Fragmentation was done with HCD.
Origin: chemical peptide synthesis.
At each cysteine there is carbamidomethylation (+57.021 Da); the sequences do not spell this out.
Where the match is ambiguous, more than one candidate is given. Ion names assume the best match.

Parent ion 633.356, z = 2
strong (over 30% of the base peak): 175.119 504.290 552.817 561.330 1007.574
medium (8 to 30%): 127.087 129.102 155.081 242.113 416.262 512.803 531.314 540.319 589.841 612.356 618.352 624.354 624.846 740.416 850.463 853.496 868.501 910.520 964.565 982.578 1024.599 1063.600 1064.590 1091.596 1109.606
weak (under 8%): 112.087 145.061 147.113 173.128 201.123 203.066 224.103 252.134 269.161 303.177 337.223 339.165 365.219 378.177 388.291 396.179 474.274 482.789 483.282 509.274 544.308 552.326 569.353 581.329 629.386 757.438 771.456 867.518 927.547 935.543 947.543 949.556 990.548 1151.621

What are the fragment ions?
175.12 (y1), 303.18 (y2), 416.26 (y3), 629.39 (y5), 757.44 (y6), 927.55 (y8), 1024.60 (y9), 512.80 (y9²⁺), 561.33 (y10²⁺), 589.84 (y11²⁺), 145.06 (b2), 242.11 (b3), 339.17 (b4), 509.27 (b6), 1091.60 (b11), 612.36 (y5-NH3), 740.42 (y6-NH3), 853.50 (y7-NH3), 910.52 (y8-NH3), 1007.57 (y9-NH3), 504.29 (y9-NH3²⁺), 552.82 (y10-NH3²⁺), 581.33 (y11-NH3²⁺), 224.10 (b3-H2O), 378.18 (b5-H2O), 1063.60 (a11), 624.35 (precursor-H2O²⁺), 624.85 (precursor-NH3²⁺), 127.09 (internal-GP-CO), 155.08 (internal-GP), 252.13 (internal-GPP), 365.22 (internal-PPGL), 112.09 (immonium R-NH3)

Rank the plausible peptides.
SGPPGLQGRLQR [very strong, 99%]

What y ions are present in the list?
y1, y2, y3, y5, y6, y8, y9, y10 and y11.